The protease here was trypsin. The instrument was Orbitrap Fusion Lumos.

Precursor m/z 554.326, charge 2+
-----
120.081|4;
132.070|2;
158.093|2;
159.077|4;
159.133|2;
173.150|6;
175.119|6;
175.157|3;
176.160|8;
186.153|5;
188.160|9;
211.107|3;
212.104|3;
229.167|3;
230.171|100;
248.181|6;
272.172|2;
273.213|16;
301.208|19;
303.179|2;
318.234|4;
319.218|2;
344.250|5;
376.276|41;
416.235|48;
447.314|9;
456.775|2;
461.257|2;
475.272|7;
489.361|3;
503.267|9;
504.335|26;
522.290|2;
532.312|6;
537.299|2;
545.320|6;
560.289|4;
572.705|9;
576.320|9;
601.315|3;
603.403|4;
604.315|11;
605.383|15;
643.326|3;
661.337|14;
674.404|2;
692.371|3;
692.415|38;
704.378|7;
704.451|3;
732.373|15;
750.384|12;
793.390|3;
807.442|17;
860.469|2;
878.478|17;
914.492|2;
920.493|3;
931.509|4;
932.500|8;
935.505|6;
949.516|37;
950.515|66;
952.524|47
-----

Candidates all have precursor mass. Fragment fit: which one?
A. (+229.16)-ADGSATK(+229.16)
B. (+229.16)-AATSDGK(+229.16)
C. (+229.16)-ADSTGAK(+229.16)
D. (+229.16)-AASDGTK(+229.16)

The answer is (+229.16)-ADSTGAK(+229.16), option C. b and y ions matched to peaks: 7 for A, 4 for B, 12 for C and 4 for D.

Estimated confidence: 0.99
Peaks accounted for:
| m/z | ion |
|---|---|
| 159.077 | int(TG) |
| 230.171 | whole tag |
| 273.213 | a1 |
| 301.208 | b1 |
| 376.276 | y1 |
| 416.235 | b2 |
| 447.314 | y2 |
| 475.272 | a3 |
| 503.267 | b3 |
| 504.335 | y3 |
| 545.320 | parent-H2O^2+ |
| 576.320 | a4 |
| 604.315 | b4 |
| 605.383 | y4 |
| 643.326 | b5-H2O |
| 661.337 | b5 |
| 674.404 | y5-H2O |
| 692.415 | y5 |
| 704.378 | a6 |
| 732.373 | b6 |
| 807.442 | y6 |